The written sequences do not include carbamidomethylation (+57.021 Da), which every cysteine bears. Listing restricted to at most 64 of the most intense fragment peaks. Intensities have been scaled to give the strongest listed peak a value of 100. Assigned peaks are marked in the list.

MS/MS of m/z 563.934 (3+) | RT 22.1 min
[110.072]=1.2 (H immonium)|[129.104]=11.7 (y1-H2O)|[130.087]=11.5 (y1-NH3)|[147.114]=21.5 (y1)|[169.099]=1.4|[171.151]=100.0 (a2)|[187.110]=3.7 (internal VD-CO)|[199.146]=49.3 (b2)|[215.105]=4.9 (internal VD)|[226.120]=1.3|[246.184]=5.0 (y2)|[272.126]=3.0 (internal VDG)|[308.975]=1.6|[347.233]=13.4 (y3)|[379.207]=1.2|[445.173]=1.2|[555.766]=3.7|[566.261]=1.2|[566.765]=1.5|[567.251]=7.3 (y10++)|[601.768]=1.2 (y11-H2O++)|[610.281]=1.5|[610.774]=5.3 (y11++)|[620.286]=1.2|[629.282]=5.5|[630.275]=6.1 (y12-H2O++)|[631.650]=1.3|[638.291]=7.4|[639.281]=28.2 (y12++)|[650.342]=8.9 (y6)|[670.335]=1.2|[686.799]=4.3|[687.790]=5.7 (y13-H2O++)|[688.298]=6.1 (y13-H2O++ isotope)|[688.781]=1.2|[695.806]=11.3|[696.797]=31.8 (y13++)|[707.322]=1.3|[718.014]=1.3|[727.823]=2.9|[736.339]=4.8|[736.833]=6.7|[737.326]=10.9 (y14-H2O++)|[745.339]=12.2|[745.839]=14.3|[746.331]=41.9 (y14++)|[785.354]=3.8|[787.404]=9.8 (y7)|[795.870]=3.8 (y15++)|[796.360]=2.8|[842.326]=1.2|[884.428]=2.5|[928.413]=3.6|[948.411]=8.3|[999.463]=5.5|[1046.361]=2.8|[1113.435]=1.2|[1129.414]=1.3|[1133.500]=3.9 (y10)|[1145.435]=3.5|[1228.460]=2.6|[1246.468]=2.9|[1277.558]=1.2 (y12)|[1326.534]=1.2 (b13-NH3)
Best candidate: VVVDGSGQ(deam)CHSTDTVK 99%
Modified residues: deamidation on Q8; Chemical formula: C68H112N20O28S; Theoretical neutral mass: 1688.7676 Da; Matched intensity: 75%; Bonds covered: 11 of 15; Protein: E3 ubiquitin-protein ligase SMURF2 (SMURF2, Q9HAU4); Location: 39-54; Species: Homo sapiens; Measured neutral mass: 1688.780 Da

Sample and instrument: The sample was obtained from Homo sapiens. Digestion was done with trypsin. Fragmentation by HCD.